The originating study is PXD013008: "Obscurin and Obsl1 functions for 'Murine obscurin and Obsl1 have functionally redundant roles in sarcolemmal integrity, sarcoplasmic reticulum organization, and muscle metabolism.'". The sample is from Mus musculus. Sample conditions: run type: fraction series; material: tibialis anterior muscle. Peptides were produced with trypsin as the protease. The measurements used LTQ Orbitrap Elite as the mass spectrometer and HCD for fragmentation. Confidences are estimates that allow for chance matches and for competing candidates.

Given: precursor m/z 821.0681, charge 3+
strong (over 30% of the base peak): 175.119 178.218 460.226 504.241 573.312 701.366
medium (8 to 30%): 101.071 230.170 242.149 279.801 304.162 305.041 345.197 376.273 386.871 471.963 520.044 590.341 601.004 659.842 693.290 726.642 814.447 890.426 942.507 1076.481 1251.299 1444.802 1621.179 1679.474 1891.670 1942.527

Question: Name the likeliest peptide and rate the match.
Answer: [+229.1629]-N[+0.9840]DLQLQVQSEADSLADAEER
How sure: firm

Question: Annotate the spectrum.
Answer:
| m/z | ion |
|---|---|
| 175.119 | y(1) +R |
| 304.162 | y(2) +E |
| 504.241 | y(4) +AE |
| 890.426 | y(8) |
| 1076.481 | y(10) +AD |
| 345.197 | b(1) +[+229.1629]-N[+0.9840] |
| 460.226 | b(2) +D |
| 573.312 | b(3) +L |
| 701.366 | b(4) +Q |
| 814.447 | b(5) +L |
| 942.507 | b(6) +Q |
| 242.149 | internal-LQ |
| 101.071 | immonium Q |
| 230.170 | intact tag |

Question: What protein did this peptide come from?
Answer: Myosin-1 (Myh1, Q5SX40), residues 892 to 911 (shared; other genes: 1).

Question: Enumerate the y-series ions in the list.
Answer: y1, y2, y4, y8 and y10.